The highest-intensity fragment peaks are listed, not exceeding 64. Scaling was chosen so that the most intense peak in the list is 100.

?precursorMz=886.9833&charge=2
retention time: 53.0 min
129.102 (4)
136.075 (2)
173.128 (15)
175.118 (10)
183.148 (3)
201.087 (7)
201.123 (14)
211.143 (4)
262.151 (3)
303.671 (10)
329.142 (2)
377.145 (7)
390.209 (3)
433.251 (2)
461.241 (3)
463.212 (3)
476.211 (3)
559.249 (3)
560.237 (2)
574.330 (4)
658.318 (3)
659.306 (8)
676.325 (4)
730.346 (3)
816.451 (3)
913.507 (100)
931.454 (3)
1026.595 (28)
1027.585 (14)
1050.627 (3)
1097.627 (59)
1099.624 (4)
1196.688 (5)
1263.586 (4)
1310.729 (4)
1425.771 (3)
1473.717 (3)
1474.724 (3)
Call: TVFDNVALPLELAGASR
How sure: almost certain, 99%
Calculated monoisotopic mass: 1771.9468 Da
Mass error: +2.9 ppm
Observed mass: 1771.952 Da
Order taken from the database: T1-V2, L10-E11, G14-A15
Fragment matches:
a2 173.13
y1 175.12
int LP-CO 183.15
b2 201.12
int LP 211.14
y2 262.15
int DNV 329.14
int FDN 377.15
y4 390.21
y5 461.24
b4 463.21
int VFDN 476.21
b5-H2O 559.25
b5-NH3 560.24
y6 574.33
b6-H2O 658.32
b6-NH3 659.31
b6 676.33
b7-NH3 730.35
y8 816.45
y9 913.51
y10 1026.60
y11 1097.63
y12 1196.69
y13 1310.73
y14 1425.77

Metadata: Organism(s): Burkholderia sp. H5.7(2011). Sample details: strain: SRS-46; genome: SAMN08567954; material: cells; treatment: uranyl nitrate; dose: 1000 µM uranium; time: 1 day; medium: 4 M medium with 0.04% yeast extract. Protein cleavage by trypsin. Instrument = Q Exactive.